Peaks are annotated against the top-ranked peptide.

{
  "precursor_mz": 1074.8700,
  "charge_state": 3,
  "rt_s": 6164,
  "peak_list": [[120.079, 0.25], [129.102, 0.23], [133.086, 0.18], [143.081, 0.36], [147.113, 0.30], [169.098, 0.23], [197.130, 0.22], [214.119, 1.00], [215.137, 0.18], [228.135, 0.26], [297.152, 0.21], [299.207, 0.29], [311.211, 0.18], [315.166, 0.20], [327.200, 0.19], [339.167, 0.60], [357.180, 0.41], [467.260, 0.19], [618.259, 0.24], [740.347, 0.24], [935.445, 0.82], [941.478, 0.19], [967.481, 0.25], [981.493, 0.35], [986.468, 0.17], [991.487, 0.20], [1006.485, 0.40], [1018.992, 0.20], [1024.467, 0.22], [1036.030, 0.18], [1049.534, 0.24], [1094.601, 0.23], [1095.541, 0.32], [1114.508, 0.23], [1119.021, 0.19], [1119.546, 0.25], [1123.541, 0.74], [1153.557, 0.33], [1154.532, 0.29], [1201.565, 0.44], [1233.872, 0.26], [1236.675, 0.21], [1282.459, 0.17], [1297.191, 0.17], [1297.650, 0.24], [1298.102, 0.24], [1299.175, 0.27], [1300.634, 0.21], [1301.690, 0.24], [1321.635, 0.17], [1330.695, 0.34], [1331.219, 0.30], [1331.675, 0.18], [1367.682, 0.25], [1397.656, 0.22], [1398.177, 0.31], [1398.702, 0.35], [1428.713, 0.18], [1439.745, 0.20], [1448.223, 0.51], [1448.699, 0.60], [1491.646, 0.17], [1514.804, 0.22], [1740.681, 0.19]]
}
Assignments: y1 +K 147.113, y8 935.445, y9 +A 1006.485, y10 +F 1153.557, y12 +TL 1367.682, y20^2 1119.546, y25^2 1398.177, y26^2 +T 1448.699, b2 +AA 143.081, b3 +A 214.119, b4 +I 327.200, b25^2 1300.634, y1-H2O 129.102, a4 299.207, Imm-F 120.079
Peptide call: AAAITSDLLESLGR(cit)DGHFTLFAPTNEAFEK
Confidence: 35%
Neutral mass: 3221.588 Da

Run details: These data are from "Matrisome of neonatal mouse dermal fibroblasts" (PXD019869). Sample origin: Mus musculus. Experimental condition: material: extracellular matrix deposited by neonatal dermal fibroblasts; genotype: Spag17 heterozygous; extract: decellularized matrix, urea solubilized, deglycosylated, Lys-C/trypsin digest. Enzymatic digestion was performed using trypsin. The measurements were made on LTQ Orbitrap Velos.